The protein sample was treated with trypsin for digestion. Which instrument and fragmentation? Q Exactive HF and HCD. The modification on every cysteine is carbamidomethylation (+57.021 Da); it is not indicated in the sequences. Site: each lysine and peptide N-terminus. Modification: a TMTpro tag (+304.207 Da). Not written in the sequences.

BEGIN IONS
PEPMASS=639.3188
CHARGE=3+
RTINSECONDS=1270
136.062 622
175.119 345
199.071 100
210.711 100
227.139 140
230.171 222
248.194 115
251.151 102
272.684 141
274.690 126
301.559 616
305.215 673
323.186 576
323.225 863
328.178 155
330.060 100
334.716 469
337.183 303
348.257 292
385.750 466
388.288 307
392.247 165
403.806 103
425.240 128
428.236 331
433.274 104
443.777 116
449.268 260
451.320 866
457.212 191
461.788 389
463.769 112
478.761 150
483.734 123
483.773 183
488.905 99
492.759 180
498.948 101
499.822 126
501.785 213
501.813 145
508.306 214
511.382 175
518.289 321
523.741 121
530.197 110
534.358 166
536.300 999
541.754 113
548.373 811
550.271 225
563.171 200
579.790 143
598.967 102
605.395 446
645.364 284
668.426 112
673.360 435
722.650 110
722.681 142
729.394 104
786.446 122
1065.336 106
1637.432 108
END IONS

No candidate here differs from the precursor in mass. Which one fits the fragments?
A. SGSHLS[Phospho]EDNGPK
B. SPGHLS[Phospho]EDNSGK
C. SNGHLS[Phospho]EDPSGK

The answer is A. The number of matched b and y ions is 10 for A, 2 for B and 2 for C.

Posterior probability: 99%
Labelled peaks: 274.69 = y2^2+ | 305.22 = whole tag | 328.18 = b4-H2O^2+ | 337.18 = b4^2+ | 392.25 = b1 | 428.24 = b6-H3PO4^2+ | 449.27 = b2 | 451.32 = y1 | 492.76 = b7-H3PO4^2+ | 508.31 = a3 | 518.29 = b3-H2O | 536.30 = b3 | 548.37 = y2 | 550.27 = b8-H3PO4^2+ | 605.40 = y3 | 645.36 = a4 | 673.36 = b4 | 786.45 = b5